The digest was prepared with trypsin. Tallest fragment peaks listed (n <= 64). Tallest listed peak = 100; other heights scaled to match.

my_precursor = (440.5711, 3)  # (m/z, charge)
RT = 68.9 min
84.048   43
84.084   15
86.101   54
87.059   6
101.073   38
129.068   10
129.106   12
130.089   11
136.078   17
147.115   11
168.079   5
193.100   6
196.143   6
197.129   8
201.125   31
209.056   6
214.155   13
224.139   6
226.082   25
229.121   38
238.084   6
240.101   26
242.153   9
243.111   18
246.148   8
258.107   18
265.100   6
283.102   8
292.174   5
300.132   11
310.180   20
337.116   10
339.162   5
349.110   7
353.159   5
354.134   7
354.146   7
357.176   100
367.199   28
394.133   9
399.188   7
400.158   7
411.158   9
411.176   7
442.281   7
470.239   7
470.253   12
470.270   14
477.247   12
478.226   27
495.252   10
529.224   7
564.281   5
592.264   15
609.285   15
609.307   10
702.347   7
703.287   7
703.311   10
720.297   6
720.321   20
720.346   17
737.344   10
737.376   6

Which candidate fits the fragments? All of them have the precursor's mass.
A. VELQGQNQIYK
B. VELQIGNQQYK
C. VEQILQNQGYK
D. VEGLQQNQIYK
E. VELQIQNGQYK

C.

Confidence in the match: 99%
Interpreted peaks: 101.073 is Q immonium, 136.078 is Y immonium, 147.115 is y1, 201.125 is a2, 229.121 is b2, 300.132 is int(NQG), 310.180 is y2, 339.162 is b3-H2O, 357.176 is b3, 367.199 is y3, 470.253 is b4, 477.247 is y4-H2O, 478.226 is y4-NH3, 495.252 is y4, 592.264 is y5-NH3, 609.307 is y5, 720.321 is y6-NH3, 737.344 is y6